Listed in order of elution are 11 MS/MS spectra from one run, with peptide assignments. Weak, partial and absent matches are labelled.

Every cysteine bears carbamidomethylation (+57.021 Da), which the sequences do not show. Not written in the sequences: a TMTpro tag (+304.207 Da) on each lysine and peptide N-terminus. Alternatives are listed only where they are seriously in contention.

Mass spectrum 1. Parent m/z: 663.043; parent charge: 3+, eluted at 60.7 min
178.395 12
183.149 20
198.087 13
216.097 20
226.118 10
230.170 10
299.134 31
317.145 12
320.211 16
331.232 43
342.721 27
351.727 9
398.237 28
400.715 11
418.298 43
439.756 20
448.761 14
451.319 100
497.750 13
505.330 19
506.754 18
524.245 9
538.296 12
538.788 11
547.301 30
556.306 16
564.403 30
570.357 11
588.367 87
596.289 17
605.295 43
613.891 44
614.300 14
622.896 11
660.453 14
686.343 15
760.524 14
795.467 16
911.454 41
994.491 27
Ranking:
- IST(ph)PQTNTVPIK	very strong
What each peak is: 198.087 internal TN-H2O, 216.097 internal TN, 226.118 internal PQ, 299.134 internal TNT-H2O, 317.145 internal TNT, 331.232 y3++, 418.298 b1, 451.319 y1, 505.330 b2, 564.403 y2, 588.367 b3-H3PO4, 686.343 b3, 760.524 y4, 911.454 b5, 994.491 b6-H2O

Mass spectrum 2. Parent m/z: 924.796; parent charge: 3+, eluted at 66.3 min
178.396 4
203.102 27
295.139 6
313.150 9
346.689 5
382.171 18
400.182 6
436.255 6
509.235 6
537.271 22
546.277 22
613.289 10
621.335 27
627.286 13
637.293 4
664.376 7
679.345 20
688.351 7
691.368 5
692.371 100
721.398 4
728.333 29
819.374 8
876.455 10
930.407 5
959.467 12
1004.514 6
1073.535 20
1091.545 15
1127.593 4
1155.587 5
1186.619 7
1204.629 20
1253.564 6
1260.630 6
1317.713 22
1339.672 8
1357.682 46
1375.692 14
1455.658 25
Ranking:
- MGQAPSQSLLPPAQDQPRS(ph)PVPS	very strong
What each peak is: 203.102 y2, 295.139 internal PSQ-H2O, 313.150 internal PSQ, 400.182 internal PSQS, 436.255 b1, 509.235 internal PPAQD, 621.335 b3, 637.293 internal PPAQDQ, 664.376 a4, 679.345 y13-H3PO4++, 692.371 b4, 721.398 y7-H3PO4, 728.333 y13++, 819.374 y7, 876.455 b6, 930.407 y8-NH3, 1004.514 b7, 1073.535 b8-H2O, 1091.545 b8, 1186.619 b9-H2O, 1204.629 b9, 1260.630 y12-H3PO4, 1317.713 b10, 1357.682 y13-H3PO4, 1455.658 y13

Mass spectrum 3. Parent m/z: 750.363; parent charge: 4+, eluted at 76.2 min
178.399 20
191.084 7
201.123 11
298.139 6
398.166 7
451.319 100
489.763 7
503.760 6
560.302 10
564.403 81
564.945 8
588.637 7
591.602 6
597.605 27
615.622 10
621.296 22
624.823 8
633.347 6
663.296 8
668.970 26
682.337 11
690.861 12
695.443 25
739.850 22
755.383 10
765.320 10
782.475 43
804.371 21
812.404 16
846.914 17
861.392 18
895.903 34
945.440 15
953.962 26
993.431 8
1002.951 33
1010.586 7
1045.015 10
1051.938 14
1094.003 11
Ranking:
- QRS(ph)HILEDDENS(ph)VDISMLK selected as M+1	very strong
What each peak is: 201.123 internal IS, 451.319 y1, 503.760 b5++, 560.302 b6++, 564.403 y2, 624.823 b7++, 633.347 b8-H3PO4++, 682.337 b8++, 690.861 b9-H3PO4++, 695.443 y3, 739.850 b9++, 755.383 b10-H3PO4++, 782.475 y4, 804.371 b10++, 812.404 b11-H3PO4++, 861.392 b11++, 895.903 b12-H3PO4++, 945.440 b13-H3PO4++, 1002.951 b14-H3PO4++, 1010.586 y6, 1051.938 b14++

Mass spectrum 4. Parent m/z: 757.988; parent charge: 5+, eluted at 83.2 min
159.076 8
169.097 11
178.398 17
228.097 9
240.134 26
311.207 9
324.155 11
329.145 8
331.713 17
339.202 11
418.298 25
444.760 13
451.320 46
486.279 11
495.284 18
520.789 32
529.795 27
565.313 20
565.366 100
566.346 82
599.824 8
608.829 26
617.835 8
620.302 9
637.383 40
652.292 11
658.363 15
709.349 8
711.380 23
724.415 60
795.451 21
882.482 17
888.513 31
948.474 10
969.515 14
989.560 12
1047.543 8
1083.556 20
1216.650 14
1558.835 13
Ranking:
- IFPPETS(ph)ASVAATPPPSTASAPAAVNSSASADK	strong
What each peak is: 159.076 internal AS, 169.097 internal AP, 240.134 internal APA, 324.155 internal PPE, 339.202 internal PAAV, 418.298 b1, 451.320 y1, 565.366 b2, 566.346 y2, 637.383 y3, 711.380 y12++, 724.415 y4, 795.451 y5, 882.482 y6, 888.513 b5, 969.515 y7, 989.560 b6, 1083.556 y8, 1216.650 b9-H3PO4, 1558.835 b13-H3PO4

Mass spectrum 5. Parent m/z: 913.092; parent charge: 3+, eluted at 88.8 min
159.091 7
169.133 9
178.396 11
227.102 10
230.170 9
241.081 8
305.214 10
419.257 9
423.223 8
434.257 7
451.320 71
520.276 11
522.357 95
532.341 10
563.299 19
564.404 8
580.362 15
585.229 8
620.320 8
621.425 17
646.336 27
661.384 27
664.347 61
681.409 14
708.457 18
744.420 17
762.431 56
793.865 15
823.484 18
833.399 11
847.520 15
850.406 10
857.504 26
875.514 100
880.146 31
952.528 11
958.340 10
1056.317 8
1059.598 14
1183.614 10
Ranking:
- NLETLPSFS(ph)S(ph)DEEDSVAK selected as M+1	strong
What each peak is: 305.214 intact tag, 419.257 b1, 451.320 y1, 522.357 y2, 532.341 b2, 621.425 y3, 661.384 b3, 708.457 y4, 744.420 b4-H2O, 762.431 b4, 823.484 y5, 847.520 a5, 857.504 b5-H2O, 875.514 b5, 952.528 y6, 1059.598 b7

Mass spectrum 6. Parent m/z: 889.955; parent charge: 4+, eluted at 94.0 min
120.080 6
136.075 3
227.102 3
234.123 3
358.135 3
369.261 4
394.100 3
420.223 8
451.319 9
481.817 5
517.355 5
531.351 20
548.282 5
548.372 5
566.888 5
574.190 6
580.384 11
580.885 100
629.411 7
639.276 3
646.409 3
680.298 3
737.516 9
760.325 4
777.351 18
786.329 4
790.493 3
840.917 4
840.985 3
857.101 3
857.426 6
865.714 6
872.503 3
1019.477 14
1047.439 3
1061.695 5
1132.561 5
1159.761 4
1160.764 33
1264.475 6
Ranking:
- KPQVVPPPQQNDLEIPES(ph)PTYENFT selected as M+1	weak
- KPQVVPPPQQNDLEIPESPTY(ph)ENFT selected as M+1	very weak
- KPQVVPPPQQNDLEIPESPTYENFT(ph) selected as M+1	very weak
What each peak is (best match): 120.080 imm. F, 136.075 imm. Y, 227.102 internal PE, 358.135 internal QND, 369.261 b1++, 394.100 internal PES(ph), 420.223 internal PPPQ, 481.817 b3++, 531.351 b4++, 548.282 internal PPPQQ, 580.885 b5++, 629.411 b6++, 680.298 internal PPQQND, 737.516 b1, 790.493 b9++, 1061.695 b4, 1160.764 b5, 1264.475 y10

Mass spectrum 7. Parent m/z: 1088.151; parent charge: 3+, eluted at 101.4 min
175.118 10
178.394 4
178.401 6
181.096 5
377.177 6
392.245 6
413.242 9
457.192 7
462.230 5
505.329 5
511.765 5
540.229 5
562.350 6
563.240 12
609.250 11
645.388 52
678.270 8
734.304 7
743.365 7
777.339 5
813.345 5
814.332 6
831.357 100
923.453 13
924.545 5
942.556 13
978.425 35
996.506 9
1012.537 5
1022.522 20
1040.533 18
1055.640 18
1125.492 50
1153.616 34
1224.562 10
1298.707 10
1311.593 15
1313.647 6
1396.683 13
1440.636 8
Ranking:
- SLGT(ph)PTVICT(ph)PTEESVFFPGNGESDR selected as M+1	strong
- SLGT(ph)PTVICTPT(ph)EESVFFPGNGESDR selected as M+1	very weak
What each peak is (best match): 175.118 y1, 377.177 y3, 392.245 b1, 457.192 internal PTEE, 505.329 b2, 562.350 b3, 563.240 y5, 645.388 b4-H3PO4, 734.304 y7, 743.365 b4, 813.345 y8-H2O, 814.332 y8-NH3, 831.357 y8, 923.453 b6-H2O, 942.556 b7-H3PO4, 978.425 y9, 1012.537 a7, 1022.522 b7-H2O, 1040.533 b7, 1055.640 b8-H3PO4, 1125.492 y10, 1153.616 b8, 1224.562 y11, 1311.593 y12, 1313.647 b9, 1396.683 b10-H3PO4, 1440.636 y13

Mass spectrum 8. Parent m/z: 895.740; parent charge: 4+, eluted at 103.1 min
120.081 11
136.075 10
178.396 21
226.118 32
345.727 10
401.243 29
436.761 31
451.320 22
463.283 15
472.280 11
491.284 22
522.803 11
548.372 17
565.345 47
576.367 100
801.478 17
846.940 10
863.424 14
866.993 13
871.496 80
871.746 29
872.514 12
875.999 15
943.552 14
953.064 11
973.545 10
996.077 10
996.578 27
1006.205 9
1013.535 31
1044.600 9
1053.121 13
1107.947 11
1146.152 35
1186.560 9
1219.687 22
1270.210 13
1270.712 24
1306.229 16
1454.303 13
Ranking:
- ASLPQAATFGELSGPLKPGS(ph)PYRPPVPR selected as M+1	moderate
- ASLPQAATFGELS(ph)GPLKPGSPYRPPVPR selected as M+1	very weak
What each peak is (best match): 120.081 imm. F, 136.075 imm. Y, 463.283 b2, 491.284 y8++, 548.372 a3, 565.345 y5, 576.367 b3, 801.478 b5, 872.514 b6, 943.552 b7, 996.077 y16-H3PO4++, 996.578 y16-H3PO4++ isotope, 1044.600 b8

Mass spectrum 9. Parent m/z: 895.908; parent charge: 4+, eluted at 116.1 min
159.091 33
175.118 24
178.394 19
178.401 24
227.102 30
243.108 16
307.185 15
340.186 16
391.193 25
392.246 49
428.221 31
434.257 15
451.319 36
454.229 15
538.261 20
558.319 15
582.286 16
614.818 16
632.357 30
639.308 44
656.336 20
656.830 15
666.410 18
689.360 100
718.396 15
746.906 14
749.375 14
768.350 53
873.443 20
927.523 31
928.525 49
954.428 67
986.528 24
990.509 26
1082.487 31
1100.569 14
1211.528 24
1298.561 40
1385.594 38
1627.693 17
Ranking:
- SPS(ph)MPSLNQTWPELNQSSEQWETFSER selected as M+1	strong
What each peak is: 159.091 imm. W, 175.118 y1, 227.102 internal PE, 243.108 internal NQ, 340.186 internal PEL, 391.193 y3, 392.246 b1, 454.229 internal PELN, 538.261 y4, 558.319 b3-H3PO4, 582.286 internal PELNQ, 639.308 y5, 689.360 b4-H3PO4, 768.350 y6, 873.443 b6-H3PO4, 954.428 y7, 986.528 b7-H3PO4, 1082.487 y8, 1100.569 b8-H3PO4, 1211.528 y9, 1298.561 y10, 1385.594 y11, 1627.693 y13

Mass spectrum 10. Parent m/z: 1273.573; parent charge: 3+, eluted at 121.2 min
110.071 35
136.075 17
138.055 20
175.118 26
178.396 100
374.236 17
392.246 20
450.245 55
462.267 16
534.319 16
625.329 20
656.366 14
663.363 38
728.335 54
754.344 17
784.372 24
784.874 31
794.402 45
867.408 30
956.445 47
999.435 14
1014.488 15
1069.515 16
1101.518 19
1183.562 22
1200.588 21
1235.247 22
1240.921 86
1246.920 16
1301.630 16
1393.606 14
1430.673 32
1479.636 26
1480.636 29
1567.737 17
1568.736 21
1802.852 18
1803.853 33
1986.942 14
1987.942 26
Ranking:
- SAAEMYGSVTEHPS(ph)PSPLLSSSFDLDYDFQR selected as M+1	strong
What each peak is: 110.071 imm. H, 136.075 imm. Y, 175.118 y1, 392.246 b1, 450.245 y3, 534.319 b3, 663.363 b4, 728.335 y5, 784.372 b12++, 784.874 b12++ isotope, 794.402 b5, 867.408 b14-H3PO4++, 956.445 y7, 999.435 b16-H2O++, 1014.488 b7, 1101.518 b8, 1200.588 b9, 1301.630 b10, 1430.673 b11, 1479.636 y12, 1480.636 y12 isotope, 1567.737 b12, 1568.736 b12 isotope, 1802.852 y15, 1803.853 y15 isotope, 1986.942 y17, 1987.942 y17 isotope

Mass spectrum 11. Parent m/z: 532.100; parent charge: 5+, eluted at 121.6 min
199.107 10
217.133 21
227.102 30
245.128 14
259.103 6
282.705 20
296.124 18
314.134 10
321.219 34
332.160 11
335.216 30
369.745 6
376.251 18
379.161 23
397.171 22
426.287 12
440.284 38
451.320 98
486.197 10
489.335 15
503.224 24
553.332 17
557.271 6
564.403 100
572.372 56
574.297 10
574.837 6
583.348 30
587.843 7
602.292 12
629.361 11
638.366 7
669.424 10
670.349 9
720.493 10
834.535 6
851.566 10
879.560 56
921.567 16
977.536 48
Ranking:
- AIT(ph)PPLPESTVPFSNGVLK selected as M+1	very strong
What each peak is: 199.107 internal PE-CO, 217.133 internal PF-CO, 227.102 internal PE, 245.128 internal PF, 259.103 internal SNG, 282.705 y2++, 296.124 internal PES-H2O, 314.134 internal PES, 332.160 internal PFS, 376.251 b1, 451.320 y1, 489.335 b2, 503.224 internal PFSNG, 564.403 y2, 572.372 b3-H3PO4, 574.837 y8-NH3++, 583.348 y8++, 602.292 internal PFSNGV, 669.424 b4-H3PO4, 670.349 b3, 720.493 y4, 834.535 y5, 879.560 b6-H3PO4, 921.567 y6, 977.536 b6

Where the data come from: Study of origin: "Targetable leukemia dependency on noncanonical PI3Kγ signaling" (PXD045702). In terms of species, the sample is from Homo sapiens. Conditions of this sample: extract: phosphopeptide enrichment (Fe-NTA). Proteolysis was carried out with trypsin. Instrument used: Orbitrap Fusion Lumos. Fragmentation used: HCD.